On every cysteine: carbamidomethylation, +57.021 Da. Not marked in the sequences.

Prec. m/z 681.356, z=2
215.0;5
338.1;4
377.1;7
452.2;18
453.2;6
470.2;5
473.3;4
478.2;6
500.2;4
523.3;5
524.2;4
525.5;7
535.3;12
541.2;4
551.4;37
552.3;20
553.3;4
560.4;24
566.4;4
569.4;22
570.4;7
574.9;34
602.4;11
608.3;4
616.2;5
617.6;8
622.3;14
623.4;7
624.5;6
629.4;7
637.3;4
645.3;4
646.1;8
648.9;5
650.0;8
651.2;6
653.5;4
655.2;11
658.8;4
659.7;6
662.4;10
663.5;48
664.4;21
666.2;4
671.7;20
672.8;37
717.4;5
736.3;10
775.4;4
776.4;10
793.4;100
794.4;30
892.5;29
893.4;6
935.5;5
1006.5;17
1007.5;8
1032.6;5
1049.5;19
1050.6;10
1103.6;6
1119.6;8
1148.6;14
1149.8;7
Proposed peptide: EILNVGNSGTTTR (prob. 99%)
Modified residues: none | Molecular formula: C55H96N18O22 | Calculated mass: 1360.6947 Da | Explained intensity: 53% | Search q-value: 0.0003 | Organism: Thermaerobacillus caldiproteolyticus | Precursor neutral mass: 1360.697 Da | Residues whose order the peaks leave open: E1-I2, T11-R13
Peak identities:
m/z 338.1: b3-H2O
m/z 377.1: y3
m/z 452.2: b4-H2O
m/z 470.2: b4
m/z 478.2: y4
m/z 535.3: y5
m/z 551.4: b5-H2O or y11-H2O^2+
m/z 560.4: y11^2+
m/z 569.4: b5
m/z 570.4: b5 M+1
m/z 622.3: y6
m/z 623.4: y6 M+1
m/z 672.8: prec-H2O^2+
m/z 736.3: y7
m/z 775.4: y8-H2O
m/z 776.4: y8-NH3
m/z 793.4: y8
m/z 794.4: y8 M+1
m/z 892.5: y9
m/z 893.4: y9 M+1
m/z 1006.5: y10
m/z 1007.5: y10 M+1
m/z 1119.6: y11

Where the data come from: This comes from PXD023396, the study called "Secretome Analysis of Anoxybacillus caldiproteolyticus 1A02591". The sample was prepared from Thermaerobacillus caldiproteolyticus. Recorded for this sample: strain: 1A02591; material: culture supernatant (secretome); medium: casein medium (0.3% casein, 0.2% yeast extract, artificial seawater, pH 7.5); time: 12 h growth at 55°C; extract: TCA/acetone precipitated proteins, trypsin digest; genome: JAEILW000000000. Digestion was done with trypsin. Acquisition details: instrument LTQ Orbitrap Elite, fragmentation CID. The fragment scans are low resolution (about ±0.5 m/z).